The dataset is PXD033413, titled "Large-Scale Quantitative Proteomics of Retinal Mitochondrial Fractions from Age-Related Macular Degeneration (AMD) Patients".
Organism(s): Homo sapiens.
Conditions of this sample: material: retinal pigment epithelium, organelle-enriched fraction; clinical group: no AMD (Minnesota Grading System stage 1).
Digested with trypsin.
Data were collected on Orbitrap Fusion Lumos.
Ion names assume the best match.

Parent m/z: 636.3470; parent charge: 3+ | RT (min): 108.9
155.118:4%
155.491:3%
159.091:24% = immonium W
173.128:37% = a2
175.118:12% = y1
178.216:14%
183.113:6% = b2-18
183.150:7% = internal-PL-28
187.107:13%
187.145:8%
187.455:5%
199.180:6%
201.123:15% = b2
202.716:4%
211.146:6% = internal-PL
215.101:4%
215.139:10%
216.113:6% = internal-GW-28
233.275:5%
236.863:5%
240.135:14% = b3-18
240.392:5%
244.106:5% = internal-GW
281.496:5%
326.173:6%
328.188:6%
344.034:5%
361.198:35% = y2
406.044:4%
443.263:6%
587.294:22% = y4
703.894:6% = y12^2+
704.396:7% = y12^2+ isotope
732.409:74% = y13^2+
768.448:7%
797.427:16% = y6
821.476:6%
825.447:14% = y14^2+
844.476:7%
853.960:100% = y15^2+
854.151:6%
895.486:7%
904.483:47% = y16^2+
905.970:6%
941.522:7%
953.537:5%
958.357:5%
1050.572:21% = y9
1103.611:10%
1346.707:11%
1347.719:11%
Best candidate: VTGWGSLRPGVPLPEWR (confident, 99%)
Mods: none | Chemical formula: C89H135N25O22 | Cleavages seen: 10 of 16 | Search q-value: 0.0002 | Organism: Homo sapiens | Precursor neutral mass: 1906.019 Da